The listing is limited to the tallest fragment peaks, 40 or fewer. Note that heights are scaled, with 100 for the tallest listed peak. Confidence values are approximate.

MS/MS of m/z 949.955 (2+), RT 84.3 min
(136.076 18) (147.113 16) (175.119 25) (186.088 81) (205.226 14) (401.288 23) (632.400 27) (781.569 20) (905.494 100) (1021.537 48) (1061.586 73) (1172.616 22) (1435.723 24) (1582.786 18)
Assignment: GQMFDMQGVGSEGTTLLK
Confidence in the match: very likely, 90%
Monoisotopic mass: 1897.8914 Da; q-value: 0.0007; Protein match: GTP-binding protein TypA/BipA isogeny (KK1_017845, A0A151T8B6); Location: 503-520; Observed mass: 1897.895 Da
Peak labels: 905.494: y9, 186.088: b2, 1061.586: y11, 632.400: y6, 1435.723: y14, 1172.616: y12-NH3, 1582.786: y15, 147.113: y1

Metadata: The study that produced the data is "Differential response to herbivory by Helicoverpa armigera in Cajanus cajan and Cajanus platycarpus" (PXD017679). The sample was obtained from Cajanus cajan. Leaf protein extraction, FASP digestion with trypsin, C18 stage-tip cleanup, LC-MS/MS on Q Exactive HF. The sample: material: leaf. The proteins underwent trypsin digestion. Mass spectrometer: Q Exactive HF.